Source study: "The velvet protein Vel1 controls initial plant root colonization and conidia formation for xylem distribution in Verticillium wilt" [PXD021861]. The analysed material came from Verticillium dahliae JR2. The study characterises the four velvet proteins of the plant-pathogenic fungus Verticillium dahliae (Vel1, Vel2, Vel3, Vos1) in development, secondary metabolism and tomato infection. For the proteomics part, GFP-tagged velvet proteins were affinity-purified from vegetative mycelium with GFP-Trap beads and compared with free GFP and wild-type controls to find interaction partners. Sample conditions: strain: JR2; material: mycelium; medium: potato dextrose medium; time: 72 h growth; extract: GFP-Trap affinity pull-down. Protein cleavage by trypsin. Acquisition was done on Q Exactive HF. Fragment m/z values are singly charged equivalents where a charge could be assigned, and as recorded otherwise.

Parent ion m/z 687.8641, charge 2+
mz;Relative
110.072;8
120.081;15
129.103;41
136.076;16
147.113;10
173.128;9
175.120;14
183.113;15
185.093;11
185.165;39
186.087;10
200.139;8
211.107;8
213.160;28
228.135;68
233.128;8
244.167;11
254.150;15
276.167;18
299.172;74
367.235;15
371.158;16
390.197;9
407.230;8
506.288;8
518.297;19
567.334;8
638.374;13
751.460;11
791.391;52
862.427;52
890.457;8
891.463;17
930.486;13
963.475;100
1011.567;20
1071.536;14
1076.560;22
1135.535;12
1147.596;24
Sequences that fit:
#1 LNALTAGTDLETR (high, 99%)
PTMs: none
Molecular formula: C57H99N17O22
Theoretical neutral mass: 1373.7151 Da
Precursor error: -1.0 ppm
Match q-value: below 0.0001
Fragment ions:
ion	m/z
y1	175.120
internal NA	186.087
a2	200.139
b2-NH3	211.107
b2	228.135
y2	276.167
b3	299.172
y4	518.297
y7	791.391
y8	862.427
y9	963.475
y10	1076.560
y11	1147.596